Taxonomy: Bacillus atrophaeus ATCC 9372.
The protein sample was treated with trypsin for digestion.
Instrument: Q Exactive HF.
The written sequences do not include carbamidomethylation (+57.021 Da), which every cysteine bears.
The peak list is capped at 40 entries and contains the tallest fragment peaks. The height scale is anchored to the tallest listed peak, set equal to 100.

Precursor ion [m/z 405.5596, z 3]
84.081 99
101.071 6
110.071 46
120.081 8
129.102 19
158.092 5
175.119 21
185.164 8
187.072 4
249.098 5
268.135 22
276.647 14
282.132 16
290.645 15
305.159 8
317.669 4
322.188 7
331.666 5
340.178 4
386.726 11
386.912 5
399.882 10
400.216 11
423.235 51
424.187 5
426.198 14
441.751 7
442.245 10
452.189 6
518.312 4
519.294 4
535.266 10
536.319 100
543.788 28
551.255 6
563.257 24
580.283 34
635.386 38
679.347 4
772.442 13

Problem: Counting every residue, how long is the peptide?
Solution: 10 residues long.

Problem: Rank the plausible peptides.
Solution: KGEQHVITFR (confidence 99%)

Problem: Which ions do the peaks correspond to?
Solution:
y1: 175.119
y2: 322.188
y3: 423.235
y4: 536.319
y5: 635.386
y6: 772.442
y6 2+: 386.726
y9 2+: 543.788
b5: 580.283
b5 2+: 290.645
b6: 679.347
b6 2+: 340.178
y1-NH3: 158.092
y2-NH3: 305.159
y4-H2O: 518.312
y4-NH3: 519.294
y7-H2O 2+: 441.751
y7-NH3 2+: 442.245
b4-NH3: 426.198
b5-NH3: 563.257
b5-NH3 2+: 282.132
b6-NH3 2+: 331.666
precursor-NH3 3+: 399.882
int(GE): 187.072
int(GEQH): 452.189
imm K-NH3: 84.081
imm Q: 101.071
imm H: 110.071
imm F: 120.081
precursor-NH3 3+ M+1: 400.216

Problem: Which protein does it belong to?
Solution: Metalloprotease (BATR1942_06230, A0ABM5LWT2), residues 84 to 93.

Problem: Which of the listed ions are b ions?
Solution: b5 and b6.

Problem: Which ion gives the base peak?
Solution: m/z 536.319 is due to y4, that is, the last 4 residues (ITFR), charge 1+.

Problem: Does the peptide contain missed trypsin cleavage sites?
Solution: 1 in total, after K1.